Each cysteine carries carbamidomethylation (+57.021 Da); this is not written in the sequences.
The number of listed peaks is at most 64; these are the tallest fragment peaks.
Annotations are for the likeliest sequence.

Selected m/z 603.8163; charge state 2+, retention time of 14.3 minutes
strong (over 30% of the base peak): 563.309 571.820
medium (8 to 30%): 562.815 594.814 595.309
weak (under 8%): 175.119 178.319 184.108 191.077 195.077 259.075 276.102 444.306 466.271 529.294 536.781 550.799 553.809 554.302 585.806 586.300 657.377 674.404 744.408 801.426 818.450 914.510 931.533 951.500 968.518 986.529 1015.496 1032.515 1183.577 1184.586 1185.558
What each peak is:
mz,ion
175.12,y1
444.31,y3
818.45,y7
931.53,y8
466.27,y8²⁺
276.10,b2
1032.52,b9
744.41,y6-NH3
801.43,y7-NH3
914.51,y8-NH3
259.08,b2-NH3
968.52,b9-CH4SO
1015.50,b9-NH3
571.82,precursor-CH4SO²⁺
594.81,precursor-H2O²⁺
595.31,precursor-NH3²⁺
Proposed sequence: QM[Oxidation]LGSTELRR
Certainty: 99%
PTMs: oxidation on M2 | Chemical formula: C48H87N17O17S | Explained intensity: 64% | Bonds covered: 4 of 9 | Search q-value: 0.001 | From protein: TATA box-binding protein-associated factor RNA polymerase I subunit C (TAF1C, Q15572) | Precursor neutral mass: 1205.618 Da | Residues whose order the peaks leave open: Q1-M2, G4-E7, L8-R9

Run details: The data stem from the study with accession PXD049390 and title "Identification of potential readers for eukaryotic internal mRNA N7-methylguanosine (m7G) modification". The sample was taken from Homo sapiens. Digestion protease: trypsin. Instrument = Orbitrap Fusion Lumos.